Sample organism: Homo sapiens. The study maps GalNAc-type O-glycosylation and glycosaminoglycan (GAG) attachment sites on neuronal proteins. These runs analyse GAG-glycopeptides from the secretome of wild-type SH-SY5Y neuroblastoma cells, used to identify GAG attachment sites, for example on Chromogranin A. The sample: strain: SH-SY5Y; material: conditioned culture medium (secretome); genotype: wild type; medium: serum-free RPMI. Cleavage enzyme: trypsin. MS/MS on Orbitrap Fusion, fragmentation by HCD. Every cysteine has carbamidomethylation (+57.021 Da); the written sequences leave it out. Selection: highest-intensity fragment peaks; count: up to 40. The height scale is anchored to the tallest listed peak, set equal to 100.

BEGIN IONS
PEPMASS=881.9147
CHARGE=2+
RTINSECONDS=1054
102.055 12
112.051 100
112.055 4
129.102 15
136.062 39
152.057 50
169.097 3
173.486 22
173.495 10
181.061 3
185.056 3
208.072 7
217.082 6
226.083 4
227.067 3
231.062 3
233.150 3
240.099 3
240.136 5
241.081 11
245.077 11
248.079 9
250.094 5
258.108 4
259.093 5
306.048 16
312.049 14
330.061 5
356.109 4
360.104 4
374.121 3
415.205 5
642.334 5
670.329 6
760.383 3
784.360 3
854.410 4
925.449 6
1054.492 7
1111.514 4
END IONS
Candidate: GNSRPGTPSAEGGSTSSTL [very likely]
Mods: none
Monoisotopic mass: 1761.8129 Da
Explained intensity: 12%
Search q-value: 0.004
Protein: General transcription factor IIF subunit 1 (GTF2F1, P35269)
Location: 383-401
Protein's organism: Homo sapiens
Observed mass: 1761.815 Da
Stretches of unproven order: G1-R4, P5-T7, P8-S9, G13-S17, T18-L19
Explained peaks: {"102.055": "imm. E", "233.150": "y2", "415.205": "b4", "642.334": "a7", "670.329": "b7", "854.410": "b9", "925.449": "b10", "1054.492": "b11", "1111.514": "b12"}